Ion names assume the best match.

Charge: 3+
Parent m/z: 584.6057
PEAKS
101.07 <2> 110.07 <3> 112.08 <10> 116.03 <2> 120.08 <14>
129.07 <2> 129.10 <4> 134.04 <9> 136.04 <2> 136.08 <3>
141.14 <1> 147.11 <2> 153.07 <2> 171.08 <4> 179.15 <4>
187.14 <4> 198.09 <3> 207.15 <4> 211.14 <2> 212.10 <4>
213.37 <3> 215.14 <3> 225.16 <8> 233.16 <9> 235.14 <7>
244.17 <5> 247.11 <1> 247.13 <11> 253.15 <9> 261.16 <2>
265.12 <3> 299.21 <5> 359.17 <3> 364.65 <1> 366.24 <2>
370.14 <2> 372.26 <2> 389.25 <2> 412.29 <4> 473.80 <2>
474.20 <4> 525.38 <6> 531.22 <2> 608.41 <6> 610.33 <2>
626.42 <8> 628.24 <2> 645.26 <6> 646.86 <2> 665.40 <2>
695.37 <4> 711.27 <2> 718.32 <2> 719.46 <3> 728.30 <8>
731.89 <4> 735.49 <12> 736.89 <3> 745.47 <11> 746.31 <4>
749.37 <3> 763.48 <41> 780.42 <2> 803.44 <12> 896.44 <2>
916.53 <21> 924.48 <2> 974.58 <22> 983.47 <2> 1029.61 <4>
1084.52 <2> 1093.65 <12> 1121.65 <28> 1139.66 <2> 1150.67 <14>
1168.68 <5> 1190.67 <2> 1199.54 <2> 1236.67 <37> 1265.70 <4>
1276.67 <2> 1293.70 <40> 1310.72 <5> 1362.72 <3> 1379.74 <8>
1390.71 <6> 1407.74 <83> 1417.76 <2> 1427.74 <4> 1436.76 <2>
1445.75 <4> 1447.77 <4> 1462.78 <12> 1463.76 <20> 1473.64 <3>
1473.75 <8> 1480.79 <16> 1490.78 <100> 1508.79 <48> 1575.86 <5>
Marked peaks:
- 120.08: immonium F
- 129.10: y_1-H2O
- 136.08: immonium Y
- 147.11: y_1
- 233.16: a_2
- 261.16: b_2
- 749.37: y_6
- 896.44: y_7
- 983.47: y_8
- 1084.52: y_9
- 1199.54: y_10
- 1473.64: y_12-H2O
Candidates: {"FIEYDTSFSEEEKK": 0.90}
Calculated mass: 1750.7938 Da
Explained intensity: 5%
Bonds covered: 7 of 13

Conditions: Organism of origin: Nicotiana benthamiana. Sample details: material: leaf; extract: streptavidin-enriched biotinylated proteins; treatment: biotin labelling; method: Q Exactive HF, top7; pooled peak list. Digestion was done with trypsin. The software merged each recognised isotope cluster into one peak at charge 1.